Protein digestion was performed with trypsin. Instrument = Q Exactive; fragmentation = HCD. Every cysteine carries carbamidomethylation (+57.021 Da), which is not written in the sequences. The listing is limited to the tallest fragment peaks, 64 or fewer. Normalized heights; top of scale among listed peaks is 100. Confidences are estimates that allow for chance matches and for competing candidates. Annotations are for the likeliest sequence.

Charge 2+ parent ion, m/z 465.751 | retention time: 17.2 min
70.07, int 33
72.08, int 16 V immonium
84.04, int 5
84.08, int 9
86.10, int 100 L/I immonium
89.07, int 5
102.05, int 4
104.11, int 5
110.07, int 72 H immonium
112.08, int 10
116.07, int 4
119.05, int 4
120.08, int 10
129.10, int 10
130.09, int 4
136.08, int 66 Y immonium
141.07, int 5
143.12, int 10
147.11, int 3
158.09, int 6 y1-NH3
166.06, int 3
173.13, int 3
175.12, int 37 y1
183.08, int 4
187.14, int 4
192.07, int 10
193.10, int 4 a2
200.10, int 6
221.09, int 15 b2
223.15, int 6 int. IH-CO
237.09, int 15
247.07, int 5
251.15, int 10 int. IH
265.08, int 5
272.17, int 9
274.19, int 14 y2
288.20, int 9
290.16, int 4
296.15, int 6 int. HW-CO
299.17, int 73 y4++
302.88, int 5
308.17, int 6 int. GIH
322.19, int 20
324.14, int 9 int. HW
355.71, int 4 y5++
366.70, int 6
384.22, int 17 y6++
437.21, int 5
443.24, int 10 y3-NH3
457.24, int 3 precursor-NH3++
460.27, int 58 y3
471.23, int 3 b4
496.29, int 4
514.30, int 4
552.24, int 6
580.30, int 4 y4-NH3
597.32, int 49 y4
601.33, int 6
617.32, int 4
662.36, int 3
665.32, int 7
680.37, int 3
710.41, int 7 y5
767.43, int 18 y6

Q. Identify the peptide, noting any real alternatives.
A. YGIHWVR 99%

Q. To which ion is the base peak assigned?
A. The peak at m/z 86.10 is assigned to L/I immonium, which represents the immonium ion of leucine or isoleucine.

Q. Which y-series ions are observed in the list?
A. y1, y2, y3, y4, y5 and y6.

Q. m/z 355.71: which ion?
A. The ion observed at m/z 355.71 is y5++. It represents the last 5 residues (IHWVR), charge 2+.

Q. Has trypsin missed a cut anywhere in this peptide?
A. Missed sites: 0.